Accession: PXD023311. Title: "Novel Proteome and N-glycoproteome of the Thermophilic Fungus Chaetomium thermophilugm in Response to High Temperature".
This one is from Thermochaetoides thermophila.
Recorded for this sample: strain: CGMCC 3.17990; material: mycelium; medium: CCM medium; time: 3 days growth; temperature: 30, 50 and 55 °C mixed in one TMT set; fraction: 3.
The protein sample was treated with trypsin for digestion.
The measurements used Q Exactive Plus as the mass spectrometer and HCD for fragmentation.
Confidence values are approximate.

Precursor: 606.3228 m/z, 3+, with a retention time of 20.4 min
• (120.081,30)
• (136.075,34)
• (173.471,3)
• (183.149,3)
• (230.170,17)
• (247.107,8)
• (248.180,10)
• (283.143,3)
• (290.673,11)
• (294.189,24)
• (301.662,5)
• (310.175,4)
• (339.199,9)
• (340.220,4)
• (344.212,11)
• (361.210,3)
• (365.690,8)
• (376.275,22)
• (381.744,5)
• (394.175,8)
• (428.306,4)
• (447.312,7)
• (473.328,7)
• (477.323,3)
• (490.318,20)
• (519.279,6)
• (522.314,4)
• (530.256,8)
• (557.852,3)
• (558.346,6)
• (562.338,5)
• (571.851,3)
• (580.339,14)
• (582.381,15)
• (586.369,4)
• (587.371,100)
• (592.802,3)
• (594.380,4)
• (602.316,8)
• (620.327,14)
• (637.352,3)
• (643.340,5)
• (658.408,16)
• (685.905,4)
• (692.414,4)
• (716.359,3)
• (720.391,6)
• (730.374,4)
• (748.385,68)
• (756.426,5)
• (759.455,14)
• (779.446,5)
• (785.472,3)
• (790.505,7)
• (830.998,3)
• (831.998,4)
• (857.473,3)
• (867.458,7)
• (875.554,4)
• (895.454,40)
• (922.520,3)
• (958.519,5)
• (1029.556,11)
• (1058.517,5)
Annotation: 376.275 -> y1 +K[TMT6plex] | 490.318 -> y2 +N | 587.371 -> y3 +P | 294.189 -> y3++ | 658.408 -> y4 +A | 759.455 -> y5 +T | 922.520 -> y6 +Y | 361.210 -> b1 +[TMT6plex]-M | 519.279 -> b3 +TG | 620.327 -> b4 +T | 748.385 -> b5 +Q | 895.454 -> b6 +F | 1058.517 -> b7 +Y | 602.316 -> b4-H2O | 730.374 -> b5-H2O | 720.391 -> a5 | 867.458 -> a6 | 120.081 -> imm. F | 136.075 -> imm. Y | 230.170 -> intact tag
Best match: [TMT6plex]-MTGTQFYTAPNK[TMT6plex] (0.90)
Modifications: a TMT 6/10/11-plex tag on the N-terminus and a TMT 6/10/11-plex tag on K12; Calculated monoisotopic mass: 1815.9595 Da; Precursor error: -7.1 ppm; Intensity explained: 64%; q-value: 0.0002; From protein: fumarate hydratase (CTHT_0012530, G0S168); Protein positions: 330-341
Probable second peptide in the scan: [TMT6plex]-HVNPIATTLIPEER [z=3] - 530.256 -> y4 | 580.339 -> b3 | 643.340 -> y5 | 756.426 -> y6 | 857.473 -> y7 | 958.519 -> y8 | 1029.556 -> y9